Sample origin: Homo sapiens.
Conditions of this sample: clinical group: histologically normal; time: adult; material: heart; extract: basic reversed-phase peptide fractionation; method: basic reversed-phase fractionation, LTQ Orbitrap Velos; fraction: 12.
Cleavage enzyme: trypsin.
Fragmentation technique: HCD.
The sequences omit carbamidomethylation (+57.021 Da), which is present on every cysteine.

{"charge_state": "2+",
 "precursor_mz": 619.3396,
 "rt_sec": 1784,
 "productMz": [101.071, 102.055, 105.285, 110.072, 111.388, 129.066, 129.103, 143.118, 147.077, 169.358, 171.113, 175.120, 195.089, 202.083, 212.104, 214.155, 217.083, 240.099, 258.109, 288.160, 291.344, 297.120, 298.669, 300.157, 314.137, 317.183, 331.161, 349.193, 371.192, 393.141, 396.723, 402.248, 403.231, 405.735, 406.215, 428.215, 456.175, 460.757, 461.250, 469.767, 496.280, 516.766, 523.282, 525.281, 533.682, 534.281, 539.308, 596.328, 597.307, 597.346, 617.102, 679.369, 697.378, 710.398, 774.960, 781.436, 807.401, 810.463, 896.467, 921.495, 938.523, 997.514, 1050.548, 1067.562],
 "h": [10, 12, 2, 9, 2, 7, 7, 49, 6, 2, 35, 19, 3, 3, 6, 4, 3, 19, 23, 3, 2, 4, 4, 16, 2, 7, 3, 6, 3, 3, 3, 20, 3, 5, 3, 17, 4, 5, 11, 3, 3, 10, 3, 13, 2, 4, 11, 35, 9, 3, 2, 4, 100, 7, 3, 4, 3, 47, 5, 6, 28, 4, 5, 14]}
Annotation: y1 at 175.120; y4 at 402.248; y5 at 539.308; y6 at 596.328; y6++ at 298.669; y7 at 697.378; y7++ at 349.193; y8 at 810.463; y8++ at 405.735; y9 at 938.523; y9++ at 469.767; y10 at 1067.562; y10++ at 534.281; b2 at 171.113; b3 at 300.157; b4 at 428.215; y7-H2O at 679.369; y9-NH3 at 921.495; y9-H2O++ at 460.757; y9-NH3++ at 461.250; y10-H2O++ at 525.281; a2 at 143.118; internal GH at 195.089; internal Q[+0.9840]Q at 258.109; internal LQ[+0.9840]Q at 371.192; immonium Q at 101.071; immonium H at 110.072
Candidate sequences:
1. GLQ[+0.9840]QITGHGGLR (confident)
Formula: C52H88N18O17
Calculated mass: 1236.6575 Da
Precursor mass error: +5.8 ppm
Matched intensity: 74%
Species: Homo sapiens
Precursor neutral mass: 1236.665 Da
Order not shown by the fragments: G1-L2, G9-L11